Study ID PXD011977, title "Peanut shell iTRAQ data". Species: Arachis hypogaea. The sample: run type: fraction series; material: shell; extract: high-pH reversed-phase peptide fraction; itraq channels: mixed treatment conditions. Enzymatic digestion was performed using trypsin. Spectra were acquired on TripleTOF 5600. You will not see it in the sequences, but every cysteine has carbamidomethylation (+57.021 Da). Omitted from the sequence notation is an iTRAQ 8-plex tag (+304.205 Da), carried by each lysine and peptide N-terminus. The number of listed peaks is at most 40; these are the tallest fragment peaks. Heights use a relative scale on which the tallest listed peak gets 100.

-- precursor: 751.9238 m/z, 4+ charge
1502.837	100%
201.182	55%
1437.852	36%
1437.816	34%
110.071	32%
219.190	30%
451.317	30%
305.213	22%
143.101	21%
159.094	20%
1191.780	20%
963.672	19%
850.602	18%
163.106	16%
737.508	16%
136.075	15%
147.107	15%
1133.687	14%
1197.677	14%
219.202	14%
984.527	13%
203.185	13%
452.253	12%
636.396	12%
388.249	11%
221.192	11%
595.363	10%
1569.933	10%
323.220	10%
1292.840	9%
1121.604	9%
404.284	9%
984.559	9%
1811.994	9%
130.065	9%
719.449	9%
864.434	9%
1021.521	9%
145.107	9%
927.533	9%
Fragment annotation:
- 110.071: imm. H
- 136.075: imm. Y
- 159.094: imm. W
- 305.213: cleaved tag
- 451.317: y(1)+
- 595.363: y(3)+
- 719.449: b(7)-H2O++
- 737.508: b(1)+
- 850.602: b(2)+
- 927.533: y(7)+
- 963.672: b(3)+
- 984.527: y(8)+
- 1021.521: y(18)++
- 1121.604: y(9)+
- 1191.780: b(5)+
- 1292.840: b(6)+
- 1502.837: prec++
- 1569.933: b(9)+
Interpretation: KIIIDTYGGWGAHGGGAFSGK
Reliability: 99%
Lower-ranked matches: none in contention
Molecular formula: C117[13C]21H214N35[15N]3O36 | Calculated monoisotopic mass: 3003.6699 Da | Precursor mass error: -1.2 ppm | Cleavages seen: 11 of 20 | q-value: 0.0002 | Precursor neutral mass: 3003.666 Da | Order taken from the database: I4-D5, Y7-G9, W10-A12, G15-F18, S19-G20